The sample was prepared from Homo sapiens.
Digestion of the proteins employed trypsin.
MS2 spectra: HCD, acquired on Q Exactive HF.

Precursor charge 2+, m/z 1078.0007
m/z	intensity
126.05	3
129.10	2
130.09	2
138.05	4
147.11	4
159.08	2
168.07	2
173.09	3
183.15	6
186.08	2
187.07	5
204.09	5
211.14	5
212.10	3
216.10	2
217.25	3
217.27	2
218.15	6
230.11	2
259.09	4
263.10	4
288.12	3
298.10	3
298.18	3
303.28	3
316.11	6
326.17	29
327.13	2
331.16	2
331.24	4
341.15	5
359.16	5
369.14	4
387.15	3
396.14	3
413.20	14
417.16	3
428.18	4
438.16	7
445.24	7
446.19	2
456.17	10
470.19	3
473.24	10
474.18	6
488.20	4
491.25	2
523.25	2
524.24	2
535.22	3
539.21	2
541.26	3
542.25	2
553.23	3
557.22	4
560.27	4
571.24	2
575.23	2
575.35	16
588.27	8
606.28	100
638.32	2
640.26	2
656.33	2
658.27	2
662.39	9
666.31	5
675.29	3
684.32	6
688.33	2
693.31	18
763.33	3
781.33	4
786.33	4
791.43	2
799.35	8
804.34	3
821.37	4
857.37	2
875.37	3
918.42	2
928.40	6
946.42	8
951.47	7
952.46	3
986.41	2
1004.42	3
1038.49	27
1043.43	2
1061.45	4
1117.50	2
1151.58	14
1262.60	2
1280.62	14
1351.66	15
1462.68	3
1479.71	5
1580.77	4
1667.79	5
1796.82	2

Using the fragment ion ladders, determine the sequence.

Precursor m/z 1078.0007, charge 2+, neutral mass 2153.987 Da.

y series, reading in from the C-terminus, initial value water plus a proton (19.018):
y1 147.11: +128.09 = K
y2 218.15: +71.04 = A
y3 331.24: +113.09 = L/I
y5 575.35: +244.11 = perhaps F + P, or L/I + M (order unknown)
y6 662.39: +87.04 = S
y7 791.43: +129.04 = E
y8 951.47: +160.04 = C(+57.02)
y9 1038.49: +87.02 = S
y10 1151.58: +113.09 = L/I
y11 1280.62: +129.04 = E
y12 1351.66: +71.04 = A
y13 1479.71: +128.05 = Q
y14 1580.77: +101.06 = T
y15 1667.79: +87.02 = S
y16 1796.82: +129.03 = E
From: last y ion; to: whole peptide (MH+); difference: 358.17 = a gap that this step does not resolve

Beginning at a proton (1.007), read the b ions from the N-terminus:
b2 173.09: +172.08 = perhaps A + T (order unknown)
b3 230.11: +57.02 = G
b4 359.16: +129.05 = E
b5 488.20: +129.04 = E
b6 575.23: +87.03 = S
b8 804.34: +229.11 = perhaps Q + T (order unknown)
b9 875.37: +71.03 = A
b10 1004.42: +129.05 = E
b11 1117.50: +113.08 = L/I

From these steps alone: <gap 172.08>GEESTQAELSC[Carbamidomethyl]ES<gap 244.11>LAK. Leu and Ile weigh the same, so both are written L.

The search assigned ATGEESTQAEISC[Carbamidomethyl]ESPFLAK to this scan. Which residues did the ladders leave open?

172.08 = AT (calculated 172.085)
244.11 = PF (calculated 244.121)
Whole peptide: calculated 2153.979 Da, measured 2153.987.

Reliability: near certain, 99%
Interpreted peaks: 129.10: y1-18; 130.09: y1-17; 147.11: y1; 173.09: b2; 212.10: b3-18; 218.15: y2; 230.11: b3; 288.12: int(TGE); 298.10: int(GEE-18); 316.11: int(GEE); 331.16: a4; 331.24: y3; 341.15: b4-18; 359.16: b4; 417.16: int(TGEE); 445.24: int(SPFL); 446.19: int(ESTQ); 470.19: b5-18; 488.20: b5; 557.22: b6-18; 575.23: b6; 575.35: y5; 658.27: b7-18; 662.39: y6; 786.33: b8-18; 791.43: y7; 804.34: b8; 857.37: b9-18; 875.37: b9; 951.47: y8; 986.41: b10-18; 1004.42: b10; 1038.49: y9; 1117.50: b11; 1151.58: y10; 1262.60: y11-18; 1280.62: y11; 1351.66: y12; 1462.68: y13-17; 1479.71: y13; 1580.77: y14; 1667.79: y15; 1796.82: y16